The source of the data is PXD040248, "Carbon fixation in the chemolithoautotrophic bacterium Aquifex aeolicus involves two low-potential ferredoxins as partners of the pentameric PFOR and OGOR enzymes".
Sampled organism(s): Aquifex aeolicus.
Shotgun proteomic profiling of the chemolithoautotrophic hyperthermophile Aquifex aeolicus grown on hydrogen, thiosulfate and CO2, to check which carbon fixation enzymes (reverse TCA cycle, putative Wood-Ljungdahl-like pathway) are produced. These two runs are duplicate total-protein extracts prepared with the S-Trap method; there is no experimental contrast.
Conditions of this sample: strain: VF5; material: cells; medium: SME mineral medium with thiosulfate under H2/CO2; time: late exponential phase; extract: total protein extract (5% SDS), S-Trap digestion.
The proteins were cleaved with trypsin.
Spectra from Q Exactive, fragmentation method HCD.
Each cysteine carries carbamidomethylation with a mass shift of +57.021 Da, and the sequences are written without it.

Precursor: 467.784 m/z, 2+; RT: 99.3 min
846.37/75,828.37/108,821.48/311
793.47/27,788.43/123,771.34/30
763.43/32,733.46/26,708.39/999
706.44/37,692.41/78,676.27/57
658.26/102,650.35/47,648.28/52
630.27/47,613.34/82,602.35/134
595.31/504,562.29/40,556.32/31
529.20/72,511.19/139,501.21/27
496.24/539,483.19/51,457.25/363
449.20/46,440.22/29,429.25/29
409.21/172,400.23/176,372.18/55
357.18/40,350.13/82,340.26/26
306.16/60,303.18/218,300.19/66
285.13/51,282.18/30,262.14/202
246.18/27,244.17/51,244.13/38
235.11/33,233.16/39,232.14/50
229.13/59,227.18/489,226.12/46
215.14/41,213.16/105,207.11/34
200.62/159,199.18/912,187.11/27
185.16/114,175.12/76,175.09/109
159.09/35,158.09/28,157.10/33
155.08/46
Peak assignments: 262.14 is y2, 409.21 is y3, 496.24 is y4, 595.31 is y5, 708.39 is y6, 821.48 is y7, 227.18 is b2, 340.26 is b3, 244.13 is y2-H2O, 199.18 is a2, 185.16 is int IV-CO, 187.11 is int VS, 207.11 is int SF-CO, 213.16 is int IV, 235.11 is int SF, 282.18 is int IVS-H2O, 300.19 is int IVS, 350.13 is int SFD, 449.20 is int VSFD
Peptide: ILIVSFDK (0.99)
Theoretical neutral mass: 933.5535 Da; Intensity explained: 59%; Bond coverage: 6 of 7; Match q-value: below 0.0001; Protein match: Uncharacterized protein aq_1873 (aq_1873, O67720); Position in protein: 3-10; Taxon: Aquifex aeolicus; Residues the ladder does not order: D7-K8
Looks chimeric with: EDFHFIGVGPAGR/3 at m/z 467.90, with 175.12 is y1, 232.14 is y2, 303.18 is y3, 400.23 is y4, 457.25 is y5, 529.20 is b4, 556.32 is y6, 613.34 is y7, 676.27 is b5